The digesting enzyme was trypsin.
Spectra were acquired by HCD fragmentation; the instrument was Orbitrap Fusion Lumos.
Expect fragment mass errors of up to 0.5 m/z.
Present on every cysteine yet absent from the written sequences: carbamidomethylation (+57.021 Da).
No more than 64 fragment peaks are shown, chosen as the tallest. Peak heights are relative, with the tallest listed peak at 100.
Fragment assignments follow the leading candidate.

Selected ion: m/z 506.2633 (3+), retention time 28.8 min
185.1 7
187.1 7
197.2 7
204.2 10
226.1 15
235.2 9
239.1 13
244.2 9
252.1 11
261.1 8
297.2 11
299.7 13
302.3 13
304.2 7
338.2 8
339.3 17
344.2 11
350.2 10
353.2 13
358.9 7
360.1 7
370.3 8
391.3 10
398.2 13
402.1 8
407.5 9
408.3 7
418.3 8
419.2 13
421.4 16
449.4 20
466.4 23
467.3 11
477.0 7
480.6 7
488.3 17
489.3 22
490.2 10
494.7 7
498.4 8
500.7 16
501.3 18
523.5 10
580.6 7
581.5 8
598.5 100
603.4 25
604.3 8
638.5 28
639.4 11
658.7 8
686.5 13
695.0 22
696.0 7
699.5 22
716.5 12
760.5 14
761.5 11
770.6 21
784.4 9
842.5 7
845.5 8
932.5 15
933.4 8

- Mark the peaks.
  [(302.3, "y4²⁺"), (338.2, "y2"), (339.3, "b3-H2O"), (358.9, "y5²⁺"), (466.4, "y3"), (500.7, "precursor-H2O³⁺"), (523.5, "y8²⁺"), (603.4, "y4"), (604.3, "y4 isotope"), (638.5, "y10²⁺"), (695.0, "y11²⁺"), (716.5, "y5"), (845.5, "y6"), (932.5, "y7"), (933.4, "y7 isotope")]

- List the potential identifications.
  {"KLDDLSELHQYR": "99%"}

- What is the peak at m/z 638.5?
  Peak at m/z 638.5, assigned y10²⁺: the last 10 residues (DDLSELHQYR), charge 2+.

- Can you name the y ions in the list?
  y2, y3, y4, y5, y6, y7, y8, y10 and y11.

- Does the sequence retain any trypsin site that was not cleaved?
  Missed cleavages: 1; C-terminal to K1.